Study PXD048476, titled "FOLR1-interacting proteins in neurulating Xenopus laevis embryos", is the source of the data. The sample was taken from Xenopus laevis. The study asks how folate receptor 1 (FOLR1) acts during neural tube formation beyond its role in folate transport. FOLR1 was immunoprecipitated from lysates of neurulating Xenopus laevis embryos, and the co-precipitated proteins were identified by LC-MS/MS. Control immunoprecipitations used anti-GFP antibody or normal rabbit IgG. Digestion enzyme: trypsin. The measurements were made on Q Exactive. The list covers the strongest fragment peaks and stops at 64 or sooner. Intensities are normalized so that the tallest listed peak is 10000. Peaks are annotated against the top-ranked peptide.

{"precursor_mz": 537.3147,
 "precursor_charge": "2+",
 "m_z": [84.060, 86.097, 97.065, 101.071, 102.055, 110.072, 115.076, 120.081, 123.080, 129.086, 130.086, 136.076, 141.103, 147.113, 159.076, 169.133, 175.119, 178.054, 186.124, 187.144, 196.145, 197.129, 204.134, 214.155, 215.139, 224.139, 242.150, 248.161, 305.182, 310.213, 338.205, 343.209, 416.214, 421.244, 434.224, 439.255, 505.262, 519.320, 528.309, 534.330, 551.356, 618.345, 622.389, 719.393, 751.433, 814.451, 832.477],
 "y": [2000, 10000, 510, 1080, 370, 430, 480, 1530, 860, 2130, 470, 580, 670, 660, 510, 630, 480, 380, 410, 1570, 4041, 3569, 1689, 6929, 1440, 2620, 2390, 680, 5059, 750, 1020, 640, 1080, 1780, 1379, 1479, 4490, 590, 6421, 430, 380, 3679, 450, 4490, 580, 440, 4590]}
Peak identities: y1 +K(cam) 204.134; y2 +T 305.182; y3 +E 434.224; y4 +A 505.262; y5 +L 618.345; y6 +T 719.393; y7 +L 832.477; b2 +QI 242.150; y1-H2O 186.124; y3-H2O 416.214; b2-H2O 224.139; b3-NH3 338.205; b4-NH3 439.255; b5-H2O 551.356; b6-H2O 622.389; b7-H2O 751.433; a1 101.071; a2 214.155; precursor-H2O 2+ 528.309; internal-LT-CO 187.144; internal-LT-H2O 197.129; internal-LT 215.139; imm L/I 86.097; imm E 102.055
Top hit: QILTLAETK(cam)
Posterior probability: 0.70